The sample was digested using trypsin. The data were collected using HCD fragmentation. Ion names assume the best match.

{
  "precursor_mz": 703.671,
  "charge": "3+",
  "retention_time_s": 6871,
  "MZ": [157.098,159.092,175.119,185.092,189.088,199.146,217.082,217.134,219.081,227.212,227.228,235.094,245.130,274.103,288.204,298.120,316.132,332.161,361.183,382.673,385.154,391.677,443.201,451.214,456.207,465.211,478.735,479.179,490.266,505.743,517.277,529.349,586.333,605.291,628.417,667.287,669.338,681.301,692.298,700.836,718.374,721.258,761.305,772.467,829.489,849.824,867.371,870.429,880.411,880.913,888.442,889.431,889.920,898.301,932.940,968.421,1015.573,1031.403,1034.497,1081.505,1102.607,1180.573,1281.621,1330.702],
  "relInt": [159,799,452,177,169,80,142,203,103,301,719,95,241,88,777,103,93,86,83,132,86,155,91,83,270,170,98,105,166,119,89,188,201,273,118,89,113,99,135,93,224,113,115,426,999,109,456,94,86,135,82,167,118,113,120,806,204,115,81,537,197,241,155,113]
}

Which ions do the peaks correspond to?
159.092 = immonium W, 175.119 = y1, 189.088 = a2, 217.082 = b2, 288.204 = y2, 298.120 = internal SPM-H2O, 316.132 = internal SPM, 479.179 = b4, 529.349 = y4, 628.417 = y5, 692.298 = b7, 761.305 = b8-H2O, 772.467 = y7, 829.489 = y8, 1015.573 = y9, 1102.607 = y10, 1330.702 = y12

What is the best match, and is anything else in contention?
DTFDGGVSPMSWGGSVQILR (90%)

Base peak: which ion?
m/z 829.489 is identified as y8, representing the last 8 residues (GGSVQILR), charge 1+.

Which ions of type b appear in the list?
b2, b4 and b7.